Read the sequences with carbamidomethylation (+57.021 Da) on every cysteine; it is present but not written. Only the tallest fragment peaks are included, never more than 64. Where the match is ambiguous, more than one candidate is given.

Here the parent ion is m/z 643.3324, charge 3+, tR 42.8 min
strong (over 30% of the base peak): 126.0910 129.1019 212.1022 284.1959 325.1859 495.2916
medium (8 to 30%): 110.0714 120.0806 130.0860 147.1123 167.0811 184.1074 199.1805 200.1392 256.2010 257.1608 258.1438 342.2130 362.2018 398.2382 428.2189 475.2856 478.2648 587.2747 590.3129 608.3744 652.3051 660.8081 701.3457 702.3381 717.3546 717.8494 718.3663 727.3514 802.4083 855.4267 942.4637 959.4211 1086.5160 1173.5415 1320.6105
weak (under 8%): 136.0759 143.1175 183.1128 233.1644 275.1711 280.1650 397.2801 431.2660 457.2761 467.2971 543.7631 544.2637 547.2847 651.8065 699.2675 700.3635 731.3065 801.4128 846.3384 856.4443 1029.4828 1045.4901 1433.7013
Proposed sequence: PNIK[+42.0106]IFSGSSHQDLSQK
Match confidence: 98%
Elemental formula: C84H134N24O28
Theoretical neutral mass: 1926.9799 Da
Backbone bonds with an ion: 15 of 16
Identified fragments: H immonium 110.0714; F immonium 120.0806; K(ac)-NH3 immonium 126.0910; y1-H2O+ 129.1019; y1-NH3+ 130.0860; K(ac) immonium 143.1175; y1+ 147.1123; a2+ 184.1074; b2+ 212.1022; internal IK[+42.0106]-CO 256.2010; y2-H2O+ 257.1608; y2-NH3+ 258.1438; y2+ 275.1711; internal IK[+42.0106] 284.1959; b3+ 325.1859; y3+ 362.2018; internal IK[+42.0106]I 397.2801; internal NIK[+42.0106] 398.2382; y7++ 428.2189; internal K[+42.0106]IF 431.2660; y4-H2O+ 457.2761; a4+ 467.2971; y4+ 475.2856; b4-NH3+ 478.2648; b4+ 495.2916; y10++ 543.7631; y10++ isotope 544.2637; y11++ 587.2747; y5+ 590.3129; b5+ 608.3744; y12-H2O++ 651.8065; y12-NH3++ 652.3051; y12++ 660.8081; y6-H2O+ 700.3635; y6-NH3+ 701.3457; y13++ 717.3546; y6+ 718.3663; b13++ 727.3514; y14++ 802.4083; y7+ 855.4267; y8+ 942.4637; y9+ 1029.4828; y10+ 1086.5160; y11+ 1173.5415; y12+ 1320.6105; y13+ 1433.7013

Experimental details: Sample species: Homo sapiens. Proteolysis was carried out with trypsin. Fragmentation: HCD.